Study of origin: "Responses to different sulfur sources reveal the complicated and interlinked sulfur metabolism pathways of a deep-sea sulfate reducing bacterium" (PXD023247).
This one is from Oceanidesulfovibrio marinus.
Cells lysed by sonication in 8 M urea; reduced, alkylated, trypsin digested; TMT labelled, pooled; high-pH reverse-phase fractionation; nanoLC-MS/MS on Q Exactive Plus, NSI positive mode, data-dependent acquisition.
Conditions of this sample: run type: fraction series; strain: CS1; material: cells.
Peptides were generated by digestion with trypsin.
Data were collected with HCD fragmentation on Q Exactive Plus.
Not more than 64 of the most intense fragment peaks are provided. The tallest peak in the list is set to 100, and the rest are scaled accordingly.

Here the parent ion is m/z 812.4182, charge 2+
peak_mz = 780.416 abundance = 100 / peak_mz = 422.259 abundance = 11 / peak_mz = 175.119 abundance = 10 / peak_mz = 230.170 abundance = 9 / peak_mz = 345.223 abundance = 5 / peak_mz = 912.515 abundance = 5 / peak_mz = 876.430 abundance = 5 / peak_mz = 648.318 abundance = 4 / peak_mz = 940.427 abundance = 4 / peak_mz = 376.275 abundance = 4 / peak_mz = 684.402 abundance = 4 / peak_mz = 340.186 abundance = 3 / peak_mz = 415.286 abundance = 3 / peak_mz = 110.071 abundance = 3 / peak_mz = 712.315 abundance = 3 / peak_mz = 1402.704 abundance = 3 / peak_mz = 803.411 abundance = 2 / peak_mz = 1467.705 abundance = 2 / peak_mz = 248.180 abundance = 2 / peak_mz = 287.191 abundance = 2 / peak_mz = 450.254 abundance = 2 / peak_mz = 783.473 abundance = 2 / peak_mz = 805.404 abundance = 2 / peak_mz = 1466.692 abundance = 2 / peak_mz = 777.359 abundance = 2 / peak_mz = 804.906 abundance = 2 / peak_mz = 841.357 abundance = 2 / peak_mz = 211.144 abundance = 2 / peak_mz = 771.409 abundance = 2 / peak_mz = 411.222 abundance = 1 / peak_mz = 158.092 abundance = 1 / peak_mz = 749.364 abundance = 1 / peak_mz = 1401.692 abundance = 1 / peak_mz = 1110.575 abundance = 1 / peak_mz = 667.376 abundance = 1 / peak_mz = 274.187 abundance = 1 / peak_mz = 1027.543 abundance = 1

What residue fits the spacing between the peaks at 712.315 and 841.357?
Peak-to-peak difference 129.042; matches glutamate (E), residue mass 129.043.

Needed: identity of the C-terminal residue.
R, that is, arginine.

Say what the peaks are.
175.119 [y1]; 274.187 [y2]; 345.223 [y3]; 684.402 [y6]; 783.473 [y7]; 912.515 [y8]; 1027.543 [y9]; 287.191 [b1]; 450.254 [b2]; 712.315 [b4]; 841.357 [b5]; 940.427 [b6]; 158.092 [y1-NH3]; 667.376 [y6-NH3]; 1110.575 [y10-CH4SO]; 648.318 [b4-CH4SO]; 777.359 [b5-CH4SO]; 876.430 [b6-CH4SO]; 422.259 [a2]; 780.416 [prec-CH4SO 2+]; 803.411 [prec-H2O 2+]; 340.186 [internal PLE]; 411.222 [internal PLEA]; 230.170 [whole tag]

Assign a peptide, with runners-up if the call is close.
  (tmt)-GYM(ox)DEVPLEAVR (99%)